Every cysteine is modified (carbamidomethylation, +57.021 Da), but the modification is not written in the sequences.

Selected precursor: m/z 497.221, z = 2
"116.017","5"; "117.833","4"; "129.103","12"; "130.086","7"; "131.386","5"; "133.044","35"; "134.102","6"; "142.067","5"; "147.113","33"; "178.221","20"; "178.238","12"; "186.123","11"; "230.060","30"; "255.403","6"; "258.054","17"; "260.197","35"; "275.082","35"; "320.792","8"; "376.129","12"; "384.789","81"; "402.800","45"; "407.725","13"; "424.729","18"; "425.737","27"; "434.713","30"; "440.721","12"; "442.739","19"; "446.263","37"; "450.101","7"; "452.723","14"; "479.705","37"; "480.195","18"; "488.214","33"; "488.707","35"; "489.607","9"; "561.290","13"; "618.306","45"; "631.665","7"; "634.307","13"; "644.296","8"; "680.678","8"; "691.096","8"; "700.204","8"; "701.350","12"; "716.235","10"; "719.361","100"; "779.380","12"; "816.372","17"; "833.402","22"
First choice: CNTGN(+0.98)GEIK
Reliability: 0.99
Modified residues: deamidation on N5 | Theoretical neutral mass: 992.4233 Da | Cleavages seen: 7 of 8 | Order taken from the database: G6-E7
Annotation:
129.103	y_1-H2O
130.086	y_1-NH3
133.044	a_1
147.113	y_1
258.054	b_2-NH3
260.197	y_2
275.082	b_2
376.129	b_3
446.263	y_4
488.214	precursor-H2O²⁺
488.707	precursor-NH3²⁺
561.290	y_5
618.306	y_6
701.350	y_7-H2O
716.235	b_7-H2O
719.361	y_7
816.372	y_8-NH3
833.402	y_8

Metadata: The proteins were cleaved with trypsin. Fragmentation was carried out by HCD, with Orbitrap Fusion Lumos as the instrument.